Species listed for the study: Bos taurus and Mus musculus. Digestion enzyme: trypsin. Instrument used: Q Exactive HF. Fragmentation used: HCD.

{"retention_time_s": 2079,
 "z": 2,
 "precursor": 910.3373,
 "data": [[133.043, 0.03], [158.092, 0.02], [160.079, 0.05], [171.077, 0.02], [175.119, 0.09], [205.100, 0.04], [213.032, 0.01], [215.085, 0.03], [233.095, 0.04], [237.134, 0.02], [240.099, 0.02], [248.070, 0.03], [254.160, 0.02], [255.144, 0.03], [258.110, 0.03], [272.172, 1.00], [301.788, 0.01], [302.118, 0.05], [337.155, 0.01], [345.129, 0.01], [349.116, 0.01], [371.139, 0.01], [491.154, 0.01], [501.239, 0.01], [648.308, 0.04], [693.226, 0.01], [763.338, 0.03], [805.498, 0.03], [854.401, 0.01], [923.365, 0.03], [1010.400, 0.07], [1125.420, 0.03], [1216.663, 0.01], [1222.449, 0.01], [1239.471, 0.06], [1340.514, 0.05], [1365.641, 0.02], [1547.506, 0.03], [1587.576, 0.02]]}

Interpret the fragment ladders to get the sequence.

Precursor record: m/z 910.3373 | charge 2+ | neutral mass 1818.660 Da.

y series, read from the C-terminus, starting from water plus a proton (19.018):
y1 175.119: +156.101 = R
y2 272.172: +97.053 = P
y4 501.239: +229.067 = maybe D + N; order not shown
y5 648.308: +147.069 = F
y6 763.338: +115.030 = D
y7 923.365: +160.027 = C(+57.02)
y8 1010.400: +87.035 = S
y9 1125.420: +115.020 = D
y10 1239.471: +114.051 = N
y11 1340.514: +101.043 = T
y13 1587.576: +247.062 = maybe C(+57.02) + S; order not shown
MH+ minus the last y ion: 232.09 = maybe M + T; order not shown

From these steps alone: <gap 232.09><gap 247.062>TNDSC(+57.02)DF<gap 229.067>PR.

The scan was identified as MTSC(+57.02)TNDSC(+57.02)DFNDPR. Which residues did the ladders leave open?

MT weighs 232.088, for the gap of 232.09.
SC(+57.02) weighs 247.063, for the gap of 247.062.
ND weighs 229.070, for the gap of 229.067.
Its calculated mass is 1818.661 Da, and the precursor gives 1818.660.

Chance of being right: 99%
Peak identities: Imm-C(cam) = 133.043, y1-NH3+ = 158.092, y1+ = 175.119, a2+ = 205.100, b2-H2O+ = 215.085, b2+ = 233.095, int SC(+57.02) = 248.070, y2-H2O+ = 254.160, y2-NH3+ = 255.144, y2+ = 272.172, b3-H2O+ = 302.118, int TSC(+57.02) = 349.116, int C(+57.02)TND = 491.154, y4+ = 501.239, y5+ = 648.308, y6+ = 763.338, y7+ = 923.365, y8+ = 1010.400, y9+ = 1125.420, y10-NH3+ = 1222.449, y10+ = 1239.471, y11+ = 1340.514, y13+ = 1587.576